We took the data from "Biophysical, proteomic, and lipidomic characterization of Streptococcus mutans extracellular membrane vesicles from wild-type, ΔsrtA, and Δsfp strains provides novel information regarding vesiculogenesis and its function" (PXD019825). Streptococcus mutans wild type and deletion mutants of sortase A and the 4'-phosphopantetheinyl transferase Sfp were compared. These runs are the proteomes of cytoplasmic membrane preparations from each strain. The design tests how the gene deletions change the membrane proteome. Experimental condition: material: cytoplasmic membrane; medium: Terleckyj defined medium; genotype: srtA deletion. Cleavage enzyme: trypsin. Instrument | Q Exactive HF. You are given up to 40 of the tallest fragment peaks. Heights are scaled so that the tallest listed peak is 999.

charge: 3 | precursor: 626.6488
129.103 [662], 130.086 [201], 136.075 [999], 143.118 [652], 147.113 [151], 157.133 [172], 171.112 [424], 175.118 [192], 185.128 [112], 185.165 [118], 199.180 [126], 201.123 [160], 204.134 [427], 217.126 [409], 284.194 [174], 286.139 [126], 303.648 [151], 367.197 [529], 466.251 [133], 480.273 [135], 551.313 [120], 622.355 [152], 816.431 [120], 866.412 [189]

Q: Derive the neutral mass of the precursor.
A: Multiplying (m/z − 1.00728) by 3 gives a neutral mass of 1876.925 Da.

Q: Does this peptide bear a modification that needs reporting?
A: No, none to report.

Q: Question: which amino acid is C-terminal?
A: K, lysine.

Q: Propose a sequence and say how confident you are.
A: AVIITGPDNMDEAALYGK (confidence 99%)

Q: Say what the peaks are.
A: y1-18 129.103, y1-17 130.086, imm(Y) 136.075, a2 143.118, y1 147.113, internal AL-28 157.133, b2 171.112, internal AL 185.128, y2 204.134, b3 284.194, y3 367.197, y4 480.273, y5 551.313, y6 622.355, y8 866.412

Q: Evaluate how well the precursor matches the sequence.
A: m/z calculated: 626.6486. Resulting error: +0.3 ppm.

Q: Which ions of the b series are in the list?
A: b2 and b3.

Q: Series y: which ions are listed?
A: y1, y2, y3, y4, y5, y6 and y8.

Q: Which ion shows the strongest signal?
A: Assignment for m/z 136.075: imm(Y), i.e. the immonium ion of tyrosine.